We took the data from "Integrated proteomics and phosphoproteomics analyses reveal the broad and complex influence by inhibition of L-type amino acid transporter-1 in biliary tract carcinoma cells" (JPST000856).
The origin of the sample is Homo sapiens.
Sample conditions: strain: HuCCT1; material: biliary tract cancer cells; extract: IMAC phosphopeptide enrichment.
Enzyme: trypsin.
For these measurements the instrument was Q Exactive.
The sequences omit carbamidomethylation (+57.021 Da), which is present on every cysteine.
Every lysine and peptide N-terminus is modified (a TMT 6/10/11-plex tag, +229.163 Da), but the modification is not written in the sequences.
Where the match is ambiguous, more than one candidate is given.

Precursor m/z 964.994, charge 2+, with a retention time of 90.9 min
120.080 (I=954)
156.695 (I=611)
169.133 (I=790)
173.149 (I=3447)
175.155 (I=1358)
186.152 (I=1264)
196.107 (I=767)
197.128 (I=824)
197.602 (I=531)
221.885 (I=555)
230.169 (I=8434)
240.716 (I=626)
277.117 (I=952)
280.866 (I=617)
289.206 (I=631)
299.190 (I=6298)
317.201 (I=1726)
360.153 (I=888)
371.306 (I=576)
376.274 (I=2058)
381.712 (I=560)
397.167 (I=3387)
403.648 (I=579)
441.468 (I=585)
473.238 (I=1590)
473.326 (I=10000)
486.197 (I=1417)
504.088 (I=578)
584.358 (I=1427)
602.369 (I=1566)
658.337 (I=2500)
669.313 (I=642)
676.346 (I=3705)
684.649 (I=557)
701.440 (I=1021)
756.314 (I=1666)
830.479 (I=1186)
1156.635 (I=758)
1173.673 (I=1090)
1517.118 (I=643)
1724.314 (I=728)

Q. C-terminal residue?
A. Lysine (K).

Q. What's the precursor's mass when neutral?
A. The expression (m/z − 1.00728) × 2 evaluates to 1927.973 Da.

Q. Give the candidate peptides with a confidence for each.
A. S(+79.97)PFDPVFEVEPK
Assignment confidence: high

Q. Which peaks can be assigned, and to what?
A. y1 +K = 376.274 | y2 +P = 473.326 | y3 +E = 602.369 | y4 +V = 701.440 | y5 +E = 830.479 | y8 +PVF = 1173.673 | b1 +S(+79.97) = 397.167 | b4 +PFD = 756.314 | y3-H2O = 584.358 | y8-NH3 = 1156.635 | b4-H3PO4 = 658.337 | int PFD = 360.153 | int PVFE = 473.238 | imm. F = 120.080 | whole tag = 230.169